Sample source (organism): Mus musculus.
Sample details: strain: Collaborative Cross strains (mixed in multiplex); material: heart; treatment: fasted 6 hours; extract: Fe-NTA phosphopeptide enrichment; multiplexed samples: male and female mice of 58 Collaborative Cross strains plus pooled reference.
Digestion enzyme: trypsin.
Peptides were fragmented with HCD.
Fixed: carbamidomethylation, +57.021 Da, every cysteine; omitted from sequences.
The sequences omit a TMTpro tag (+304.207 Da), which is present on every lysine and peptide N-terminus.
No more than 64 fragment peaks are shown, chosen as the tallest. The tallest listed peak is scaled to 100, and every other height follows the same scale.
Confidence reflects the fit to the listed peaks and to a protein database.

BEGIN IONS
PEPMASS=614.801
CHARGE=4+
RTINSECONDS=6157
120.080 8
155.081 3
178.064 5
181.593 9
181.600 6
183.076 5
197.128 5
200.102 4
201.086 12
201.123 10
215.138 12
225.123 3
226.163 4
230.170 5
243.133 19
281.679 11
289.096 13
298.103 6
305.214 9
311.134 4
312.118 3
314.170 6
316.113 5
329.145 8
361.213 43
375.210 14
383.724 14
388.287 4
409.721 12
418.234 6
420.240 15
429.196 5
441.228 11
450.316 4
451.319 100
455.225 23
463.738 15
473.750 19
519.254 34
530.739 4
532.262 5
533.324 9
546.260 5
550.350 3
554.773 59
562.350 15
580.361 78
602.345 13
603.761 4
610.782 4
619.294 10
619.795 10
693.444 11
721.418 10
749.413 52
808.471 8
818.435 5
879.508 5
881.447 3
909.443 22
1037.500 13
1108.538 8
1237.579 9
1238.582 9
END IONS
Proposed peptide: DLS[Phospho]FCQAELEADLEK (confidence 99%)
Mods: phosphorylation on S3
Chemical formula: C91[13C]14H169N20[15N]4O38PS
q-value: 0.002
Protein: Sorbin and SH3 domain-containing protein 1 (Sorbs1, Q62417)
Position in protein: 374-388
Organism: Mus musculus
Measured neutral mass: 2455.175 Da
Order not shown by the fragments: S3-E10
Interpreted peaks: 120.080 F immonium, 183.076 internal AE-H2O, 200.102 internal QA, 201.086 internal AE, 215.138 internal EL-CO, 225.123 internal EL-H2O, 226.163 y1++, 243.133 internal EL, 281.679 y2-H2O++, 289.096 internal CQ, 298.103 internal EAD-H2O, 305.214 whole tag, 311.134 internal QAE-H2O, 314.170 internal AEL, 316.113 internal EAD, 329.145 internal QAE, 420.240 b1, 429.196 internal LEAD, 451.319 y1, 533.324 b2, 562.350 y2-H2O, 580.361 y2, 602.345 b3-H3PO4, 693.444 y3, 749.413 b4-H3PO4, 808.471 y4, 879.508 y5, 909.443 b5-H3PO4, 1037.500 b6-H3PO4, 1108.538 b7-H3PO4, 1237.579 b8-H3PO4, 1238.582 b8-H3PO4 isotope